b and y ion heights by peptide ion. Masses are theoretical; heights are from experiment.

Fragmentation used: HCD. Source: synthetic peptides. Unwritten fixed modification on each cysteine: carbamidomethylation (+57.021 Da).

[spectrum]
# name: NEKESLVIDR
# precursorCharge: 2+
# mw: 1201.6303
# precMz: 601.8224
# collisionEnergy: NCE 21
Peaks
m/z 175.119, Int. 0.35 = y1
m/z 244.093, Int. 0.19 = b2
m/z 290.146, Int. 0.07 = y2
m/z 372.188, Int. 0.08 = b3
m/z 403.230, Int. 0.23 = y3
m/z 480.280, Int. 1.00 = y8 2+
m/z 501.230, Int. 0.36 = b4
m/z 502.298, Int. 0.25 = y4
m/z 544.801, Int. 0.18 = y9 2+
m/z 701.346, Int. 0.09 = b6
m/z 702.414, Int. 0.50 = y6
m/z 800.415, Int. 0.17 = b7
m/z 831.457, Int. 0.89 = y7
m/z 959.552, Int. 0.37 = y8
m/z 1028.526, Int. 0.30 = b9

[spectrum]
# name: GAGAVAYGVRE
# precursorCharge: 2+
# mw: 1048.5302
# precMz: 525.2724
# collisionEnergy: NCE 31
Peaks
m/z 129.066, Int. 0.07 = b2
m/z 148.060, Int. 0.04 = y1
m/z 186.087, Int. 0.26 = b3
m/z 257.124, Int. 0.43 = b4
m/z 304.162, Int. 0.05 = y2
m/z 312.161, Int. 0.01 = y5 2+
m/z 356.193, Int. 0.15 = b5
m/z 397.214, Int. 0.02 = y7 2+
m/z 403.230, Int. 0.03 = y3
m/z 427.230, Int. 0.05 = b6
m/z 460.251, Int. 0.29 = y4
m/z 590.293, Int. 0.01 = b7
m/z 623.315, Int. 0.49 = y5
m/z 694.352, Int. 1.00 = y6
m/z 793.420, Int. 0.49 = y7
m/z 864.457, Int. 0.04 = y8
m/z 921.479, Int. 0.12 = y9

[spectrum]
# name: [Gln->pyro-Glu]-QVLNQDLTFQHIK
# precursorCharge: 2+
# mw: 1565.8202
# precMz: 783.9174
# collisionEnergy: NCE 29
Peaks
m/z 147.113, Int. 0.28 = y1
m/z 211.108, Int. 0.05 = b2
m/z 260.197, Int. 0.26 = y2
m/z 324.192, Int. 0.33 = b3
m/z 397.256, Int. 0.55 = y3
m/z 438.235, Int. 0.30 = b4
m/z 443.761, Int. 0.02 = y7 2+
m/z 501.274, Int. 0.02 = y8 2+
m/z 525.314, Int. 0.30 = y4
m/z 565.304, Int. 0.13 = y9 2+
m/z 566.293, Int. 0.40 = b5
m/z 622.325, Int. 0.52 = y10 2+
m/z 672.383, Int. 0.61 = y5
m/z 678.867, Int. 0.30 = y11 2+
m/z 681.320, Int. 0.33 = b6
m/z 773.430, Int. 0.91 = y6
m/z 794.404, Int. 0.06 = b7
m/z 886.515, Int. 0.61 = y7
m/z 895.452, Int. 0.08 = b8
m/z 1001.541, Int. 1.00 = y8
m/z 1129.600, Int. 0.34 = y9
m/z 1243.643, Int. 0.23 = y10
m/z 1307.638, Int. 0.09 = b11
m/z 1420.722, Int. 0.08 = b12